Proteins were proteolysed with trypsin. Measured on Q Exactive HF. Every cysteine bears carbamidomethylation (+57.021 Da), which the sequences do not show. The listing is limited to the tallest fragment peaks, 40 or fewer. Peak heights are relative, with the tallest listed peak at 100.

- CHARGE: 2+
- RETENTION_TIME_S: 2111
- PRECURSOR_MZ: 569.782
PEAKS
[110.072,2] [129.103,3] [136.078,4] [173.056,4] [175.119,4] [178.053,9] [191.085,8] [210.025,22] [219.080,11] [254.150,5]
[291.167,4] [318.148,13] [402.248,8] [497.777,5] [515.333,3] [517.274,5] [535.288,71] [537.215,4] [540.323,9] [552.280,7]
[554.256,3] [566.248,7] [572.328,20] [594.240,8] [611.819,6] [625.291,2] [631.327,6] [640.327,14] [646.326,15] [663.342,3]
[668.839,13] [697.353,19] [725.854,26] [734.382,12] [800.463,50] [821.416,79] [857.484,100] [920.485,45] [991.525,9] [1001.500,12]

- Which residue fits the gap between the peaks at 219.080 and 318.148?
  With a residue mass of 99.068, valine (V) matches the gap of 99.068.

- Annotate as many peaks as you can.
  291.167 is y3; 535.288 is y5; 663.342 is y6; 734.382 is y7; 821.416 is y8; 920.485 is y9; 991.525 is y10; 219.080 is b2; 318.148 is b3; 129.103 is y1-H2O; 517.274 is y5-H2O; 646.326 is y6-NH3; 254.150 is b3-CH4SO; 191.085 is a2

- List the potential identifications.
  M(+15.99)AVSAQPFGSK
Certainty: confident
Other candidates: n/a

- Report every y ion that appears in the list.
  y3, y5, y6, y7, y8, y9 and y10.

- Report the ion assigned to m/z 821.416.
  You are looking at y8 at m/z 821.416, which corresponds to the last 8 residues (SAQPFGSK), charge 1+.

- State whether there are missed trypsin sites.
  It has none.

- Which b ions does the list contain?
  b2 and b3.